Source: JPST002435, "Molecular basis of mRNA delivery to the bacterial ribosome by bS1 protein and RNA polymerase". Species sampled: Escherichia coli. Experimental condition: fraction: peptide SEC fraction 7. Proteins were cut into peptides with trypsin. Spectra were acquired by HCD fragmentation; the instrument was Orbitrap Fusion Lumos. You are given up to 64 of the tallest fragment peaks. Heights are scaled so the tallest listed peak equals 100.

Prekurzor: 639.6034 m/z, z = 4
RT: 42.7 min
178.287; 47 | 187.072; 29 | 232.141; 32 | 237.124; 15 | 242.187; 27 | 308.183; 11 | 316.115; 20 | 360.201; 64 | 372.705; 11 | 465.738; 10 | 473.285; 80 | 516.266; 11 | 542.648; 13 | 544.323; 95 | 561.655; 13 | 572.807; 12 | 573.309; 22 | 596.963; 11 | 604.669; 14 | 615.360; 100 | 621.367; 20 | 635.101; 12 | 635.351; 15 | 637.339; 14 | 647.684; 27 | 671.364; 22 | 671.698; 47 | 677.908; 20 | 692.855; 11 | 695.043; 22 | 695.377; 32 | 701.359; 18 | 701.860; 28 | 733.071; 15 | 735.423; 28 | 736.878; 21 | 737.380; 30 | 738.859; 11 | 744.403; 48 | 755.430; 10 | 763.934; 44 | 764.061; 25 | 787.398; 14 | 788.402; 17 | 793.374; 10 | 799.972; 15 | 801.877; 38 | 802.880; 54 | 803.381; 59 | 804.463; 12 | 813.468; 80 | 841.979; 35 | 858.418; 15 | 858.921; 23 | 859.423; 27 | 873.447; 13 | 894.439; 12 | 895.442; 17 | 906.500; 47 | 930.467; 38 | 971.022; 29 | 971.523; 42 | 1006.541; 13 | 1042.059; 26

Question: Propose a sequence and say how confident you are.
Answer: RVVINKDTTTIIDGVGEEAAIQGR (0.99)

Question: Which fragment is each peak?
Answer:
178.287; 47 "?" | 187.072; 29 "int. GE" | 232.141; 32 "y2" | 237.124; 15 "?" | 242.187; 27 "?" | 308.183; 11 "y6++" | 316.115; 20 "int. GEE" | 360.201; 64 "y3" | 372.705; 11 "y7++" | 465.738; 10 "y9++" | 473.285; 80 "y4" | 516.266; 11 "?" | 542.648; 13 "b15+++" | 544.323; 95 "y5" | 561.655; 13 "b16+++" | 572.807; 12 "?" | 573.309; 22 "?" | 596.963; 11 "?" | 604.669; 14 "b17+++" | 615.360; 100 "y6" | 621.367; 20 "b11++" | 635.101; 12 "p-H2O++++" | 635.351; 15 "p-NH3++++" | 637.339; 14 "?" | 647.684; 27 "b18+++" | 671.364; 22 "b19+++" | 671.698; 47 "b19+++ iso1" | 677.908; 20 "b12++" | 692.855; 11 "?" | 695.043; 22 "b20+++" | 695.377; 32 "b20+++ iso1" | 701.359; 18 "?" | 701.860; 28 "?" | 733.071; 15 "?" | 735.423; 28 "b13++" | 736.878; 21 "?" | 737.380; 30 "?" | 738.859; 11 "?" | 744.403; 48 "y7" | 755.430; 10 "?" | 763.934; 44 "b14++" | 764.061; 25 "?" | 787.398; 14 "?" | 788.402; 17 "?" | 793.374; 10 "?" | 799.972; 15 "?" | 801.877; 38 "?" | 802.880; 54 "?" | 803.381; 59 "?" | 804.463; 12 "b15-H2O++" | 813.468; 80 "b15++" | 841.979; 35 "b16++" | 858.418; 15 "?" | 858.921; 23 "?" | 859.423; 27 "?" | 873.447; 13 "y8" | 894.439; 12 "?" | 895.442; 17 "?" | 906.500; 47 "b17++" | 930.467; 38 "y9" | 971.022; 29 "b18++" | 971.523; 42 "b18++ iso1" | 1006.541; 13 "b19++" | 1042.059; 26 "b20++"